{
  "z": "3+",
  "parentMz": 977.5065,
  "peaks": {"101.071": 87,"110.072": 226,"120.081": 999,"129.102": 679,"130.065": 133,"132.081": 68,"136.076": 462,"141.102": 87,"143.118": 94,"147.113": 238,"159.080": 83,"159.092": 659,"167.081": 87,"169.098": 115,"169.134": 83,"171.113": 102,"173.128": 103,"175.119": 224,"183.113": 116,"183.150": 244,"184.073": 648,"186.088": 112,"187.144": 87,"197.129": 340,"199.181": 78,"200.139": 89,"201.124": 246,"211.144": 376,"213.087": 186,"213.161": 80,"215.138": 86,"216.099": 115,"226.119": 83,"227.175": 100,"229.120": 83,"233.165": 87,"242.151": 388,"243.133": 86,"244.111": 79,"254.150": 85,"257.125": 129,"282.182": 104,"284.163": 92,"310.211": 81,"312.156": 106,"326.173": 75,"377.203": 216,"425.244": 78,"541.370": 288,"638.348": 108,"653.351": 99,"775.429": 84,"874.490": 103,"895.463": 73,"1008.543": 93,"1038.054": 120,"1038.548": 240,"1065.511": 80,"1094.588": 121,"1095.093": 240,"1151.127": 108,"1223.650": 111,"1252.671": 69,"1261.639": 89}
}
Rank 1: LPAIQDPNTDLTLWESGAILEYLTEK - 90%
Modified residues: none
Chemical formula: C133H208N30O44
Monoisotopic mass: 2929.4961 Da
Backbone bonds with an ion: 10 of 25
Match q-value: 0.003
Protein match: Glutathione transferase (gst-1, Q7S5R3)
Residues: 59-84
Species: Neurospora crassa
Observed mass: 2929.498 Da
Fragment ions: y1 (147.113); y3 (377.203); y5 (653.351); y7 (895.463); y8 (1008.543); y11 (1223.650); b2 (211.144); b3 (282.182); b6 (638.348); b10 (1065.511); y1-H2O (129.102); b12-H2O (1261.639); a2 (183.150); int. SGA (216.099); int. GAI (242.151); imm. Q (101.071); imm. Y (136.076); imm. W (159.092)

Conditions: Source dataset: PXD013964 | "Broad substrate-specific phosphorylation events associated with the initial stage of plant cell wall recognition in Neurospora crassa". This sample is of Neurospora crassa origin. Recorded for this sample: strain: FGSC 2489; genotype: wild type; medium: Vogel's salts, pre-grown on 2% sucrose; treatment: D-galacturonic acid + L-rhamnose; dose: 1 mM each; time: 2 minute. Proteolysis: trypsin. Instrument | Q Exactive.